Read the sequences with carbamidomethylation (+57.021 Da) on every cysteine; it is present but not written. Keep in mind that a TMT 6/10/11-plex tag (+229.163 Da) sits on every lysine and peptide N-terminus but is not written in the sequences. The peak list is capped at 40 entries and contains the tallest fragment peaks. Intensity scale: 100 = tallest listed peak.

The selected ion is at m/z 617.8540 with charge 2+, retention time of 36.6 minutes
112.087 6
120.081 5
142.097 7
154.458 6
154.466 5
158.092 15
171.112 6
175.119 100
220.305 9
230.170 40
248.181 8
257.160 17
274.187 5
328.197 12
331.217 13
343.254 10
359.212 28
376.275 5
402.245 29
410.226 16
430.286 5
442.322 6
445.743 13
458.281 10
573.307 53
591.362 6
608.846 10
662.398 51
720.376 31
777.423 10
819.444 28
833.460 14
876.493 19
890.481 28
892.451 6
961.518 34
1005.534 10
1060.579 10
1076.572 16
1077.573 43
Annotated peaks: 112.087: imm R-NH3, 120.081: imm F, 158.092: y1-NH3, 171.112: int(VA), 175.119: y1, 230.170: intact tag, 257.160: y2-NH3, 274.187: y2, 328.197: y3-NH3, 331.217: a1, 359.212: b1, 430.286: a2, 458.281: b2, 573.307: b3, 608.846: parent-H2O 2+, 662.398: y6, 720.376: b4, 777.423: y7, 819.444: b5, 876.493: y8, 890.481: b6, 961.518: b7, 1060.579: b8
Putative IDs:
* EVDFVAAVR - 0.99
Modifications: only the fixed ones; Share of listed intensity explained: 72%; Cleavages seen: 8 of 8; Protein match: Quinone oxidoreductase (E8L03_10245, A0ABX6NHS4); Order not shown by the fragments: none

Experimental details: Organism(s): Oceanidesulfovibrio marinus. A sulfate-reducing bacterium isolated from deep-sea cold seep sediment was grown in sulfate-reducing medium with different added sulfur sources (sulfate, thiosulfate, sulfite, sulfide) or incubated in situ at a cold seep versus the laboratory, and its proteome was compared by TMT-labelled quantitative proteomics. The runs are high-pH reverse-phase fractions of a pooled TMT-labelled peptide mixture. Conditions of this sample: run type: fraction series; strain: CS1; material: cells. Proteins were digested with trypsin. MS2 spectra: HCD, acquired on Q Exactive Plus.